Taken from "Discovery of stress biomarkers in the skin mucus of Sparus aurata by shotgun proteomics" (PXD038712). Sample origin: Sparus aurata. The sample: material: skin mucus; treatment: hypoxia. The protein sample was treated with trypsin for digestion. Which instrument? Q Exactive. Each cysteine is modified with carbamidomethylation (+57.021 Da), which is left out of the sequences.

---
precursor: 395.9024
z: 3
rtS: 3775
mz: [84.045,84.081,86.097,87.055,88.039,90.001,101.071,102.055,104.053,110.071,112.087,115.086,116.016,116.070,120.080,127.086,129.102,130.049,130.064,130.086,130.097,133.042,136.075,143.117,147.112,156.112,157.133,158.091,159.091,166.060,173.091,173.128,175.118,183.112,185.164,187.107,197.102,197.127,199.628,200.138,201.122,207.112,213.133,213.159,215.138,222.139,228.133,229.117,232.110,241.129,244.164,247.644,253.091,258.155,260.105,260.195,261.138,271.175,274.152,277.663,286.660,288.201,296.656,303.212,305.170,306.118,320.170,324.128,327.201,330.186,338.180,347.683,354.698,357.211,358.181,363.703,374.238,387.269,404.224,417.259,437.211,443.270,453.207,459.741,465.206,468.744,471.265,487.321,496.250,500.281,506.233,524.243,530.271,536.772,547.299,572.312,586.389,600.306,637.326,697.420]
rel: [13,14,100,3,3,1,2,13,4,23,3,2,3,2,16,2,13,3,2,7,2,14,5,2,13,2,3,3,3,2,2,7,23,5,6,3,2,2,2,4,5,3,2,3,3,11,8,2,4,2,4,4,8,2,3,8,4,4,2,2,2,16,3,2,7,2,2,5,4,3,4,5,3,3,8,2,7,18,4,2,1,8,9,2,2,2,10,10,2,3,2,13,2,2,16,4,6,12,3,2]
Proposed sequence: GRGSLEVLNLK
Reliability: confident
Modifications: none
Mass error: -2.0 ppm
Explained intensity: 43%
Backbone bonds with an ion: 7 of 10
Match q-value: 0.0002
Protein: Ribosome maturation protein SBDS (SBDS, A0A671WH79)
Position in protein: 230-240
Protein's organism: Sparus aurata
Peak assignments:
| m/z | ion |
|---|---|
| 84.045 | imm(E-H2O) |
| 84.081 | imm(K-NH3) |
| 86.097 | imm(L/I) |
| 87.055 | imm(N) |
| 102.055 | imm(E) |
| 112.087 | imm(R-NH3) |
| 129.102 | y(1)-H2O |
| 130.086 | y(1)-NH3 |
| 147.112 | y(1) |
| 197.102 | b(2)-NH3 |
| 244.164 | y(4)^2 |
| 260.195 | y(2) |
| 327.201 | internal VLN |
| 330.186 | a(4) |
| 357.211 | y(3)-NH3 |
| 358.181 | b(4) |
| 374.238 | y(3) |
| 443.270 | a(5) |
| 471.265 | b(5) |
| 487.321 | y(4) |
| 572.312 | a(6) |
| 586.389 | y(5) |
| 600.306 | b(6) |
| 697.420 | y(6)-H2O |